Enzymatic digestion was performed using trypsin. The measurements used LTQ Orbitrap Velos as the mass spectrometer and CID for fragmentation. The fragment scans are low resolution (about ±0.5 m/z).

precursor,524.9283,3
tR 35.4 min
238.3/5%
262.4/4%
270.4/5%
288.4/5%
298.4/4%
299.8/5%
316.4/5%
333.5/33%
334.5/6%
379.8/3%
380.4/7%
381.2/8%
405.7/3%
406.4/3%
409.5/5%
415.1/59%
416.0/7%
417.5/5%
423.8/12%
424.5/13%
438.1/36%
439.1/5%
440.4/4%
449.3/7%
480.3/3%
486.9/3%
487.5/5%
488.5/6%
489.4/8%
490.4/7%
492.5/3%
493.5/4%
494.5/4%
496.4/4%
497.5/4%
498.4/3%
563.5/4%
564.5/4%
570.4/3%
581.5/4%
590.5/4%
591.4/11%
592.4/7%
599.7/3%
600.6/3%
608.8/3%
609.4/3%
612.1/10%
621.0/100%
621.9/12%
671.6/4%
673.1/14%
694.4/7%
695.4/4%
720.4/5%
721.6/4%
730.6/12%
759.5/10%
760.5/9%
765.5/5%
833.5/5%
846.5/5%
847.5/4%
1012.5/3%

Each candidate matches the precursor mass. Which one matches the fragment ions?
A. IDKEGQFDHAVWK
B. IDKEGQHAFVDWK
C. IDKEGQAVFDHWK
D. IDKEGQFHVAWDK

B, which is IDKEGQHAFVDWK.

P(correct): 0.99
Marked peaks:
333.5,y2
694.4,y5
765.5,y6
673.1,y11^2+
730.6,y12^2+
563.5,b10^2+
621.0,b11^2+
612.1,b11-H2O^2+
695.4,y5 iso1